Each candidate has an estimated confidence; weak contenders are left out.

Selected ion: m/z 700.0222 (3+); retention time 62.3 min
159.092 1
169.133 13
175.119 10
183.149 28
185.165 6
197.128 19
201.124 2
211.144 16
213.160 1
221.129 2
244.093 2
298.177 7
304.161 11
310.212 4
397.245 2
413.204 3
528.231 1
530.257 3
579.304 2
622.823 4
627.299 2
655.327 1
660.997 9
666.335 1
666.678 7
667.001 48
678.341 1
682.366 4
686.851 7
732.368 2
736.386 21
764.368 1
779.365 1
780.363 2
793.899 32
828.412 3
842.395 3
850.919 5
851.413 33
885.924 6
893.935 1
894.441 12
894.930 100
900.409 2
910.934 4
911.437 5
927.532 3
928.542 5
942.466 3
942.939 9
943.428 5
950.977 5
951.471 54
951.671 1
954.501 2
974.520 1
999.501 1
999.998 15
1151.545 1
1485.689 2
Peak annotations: 159.092 imm. W | 169.133 a2 | 175.119 y1 | 183.149 int PL-CO | 197.128 b2 | 201.124 int LS | 211.144 int PL | 298.177 int PLS | 304.161 y2 | 310.212 b3 | 397.245 b4 | 413.204 int PLSN(deam) | 528.231 int PLSN(deam)D | 530.257 y4 | 579.304 y9²⁺ | 622.823 y10²⁺ | 627.299 b6 | 667.001 y17³⁺ | 678.341 y11-NH3²⁺ | 686.851 y11²⁺ | 736.386 y12²⁺ | 793.899 y13²⁺ | 851.413 y14²⁺ | 885.924 y15-H2O²⁺ | 894.930 y15²⁺ | 942.466 y16-H2O²⁺ | 951.471 y16²⁺ | 954.501 y8-NH3 | 999.998 y17²⁺
Leading candidate: VPLSN(deam)DVQSWATLRPEER
Match probability: 0.99
Elemental formula: C91H144N26O31; Explained intensity: 81%; Cleavages seen: 12 of 17; Source protein: Ribonucleoside-diphosphate reductase subunit beta (Pden_4378, A1BA98); Location: 46-63; Organism: Paracoccus denitrificans; Measured neutral mass: 2097.045 Da

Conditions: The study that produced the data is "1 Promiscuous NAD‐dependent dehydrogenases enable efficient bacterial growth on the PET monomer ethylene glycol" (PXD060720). Sampled organism(s): Paracoccus denitrificans SD1. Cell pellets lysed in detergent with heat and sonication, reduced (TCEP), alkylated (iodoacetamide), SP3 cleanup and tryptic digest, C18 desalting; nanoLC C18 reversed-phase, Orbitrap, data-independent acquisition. Experimental condition: material: cells. The protease here was trypsin. For these measurements the instrument was Orbitrap Exploris 480 and fragmentation was done by HCD.